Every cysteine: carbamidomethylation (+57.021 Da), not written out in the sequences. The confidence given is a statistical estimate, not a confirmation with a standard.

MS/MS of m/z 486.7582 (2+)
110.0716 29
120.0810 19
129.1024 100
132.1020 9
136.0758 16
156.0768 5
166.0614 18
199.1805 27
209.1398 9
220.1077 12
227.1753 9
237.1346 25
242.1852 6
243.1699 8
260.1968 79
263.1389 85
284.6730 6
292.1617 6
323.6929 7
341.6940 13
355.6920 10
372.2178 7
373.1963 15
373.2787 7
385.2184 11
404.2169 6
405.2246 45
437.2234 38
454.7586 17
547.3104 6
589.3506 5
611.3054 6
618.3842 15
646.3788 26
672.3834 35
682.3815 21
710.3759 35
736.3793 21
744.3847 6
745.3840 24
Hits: {"VHM(ox)RGLPF": 0.99}
PTMs: oxidation on M3
Calculated monoisotopic mass: 971.5011 Da
Intensity explained: 51%
Backbone bonds with an ion: 5 of 7
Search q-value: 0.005
Neutral mass: 971.502 Da
Stretches of unproven order: R4-L6
Identified fragments: imm H at 110.07; imm F at 120.08; a2 at 209.14; b2 at 237.13; y2 at 263.14; b6 2+ at 355.69; b7 2+ at 404.22; y7-CH4SO 2+ at 405.22; y7 2+ at 437.22; parent-CH4SO 2+ at 454.76; y5 at 589.35; b6-CH4SO at 646.38; y6-CH4SO at 672.38; a6 at 682.38; b6 at 710.38; y6 at 736.38

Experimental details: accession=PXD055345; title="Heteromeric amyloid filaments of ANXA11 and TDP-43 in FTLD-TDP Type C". Origin (species): Homo sapiens. Digested with chymotrypsin. Mass spectrometer Q Exactive Plus, fragmentation HCD.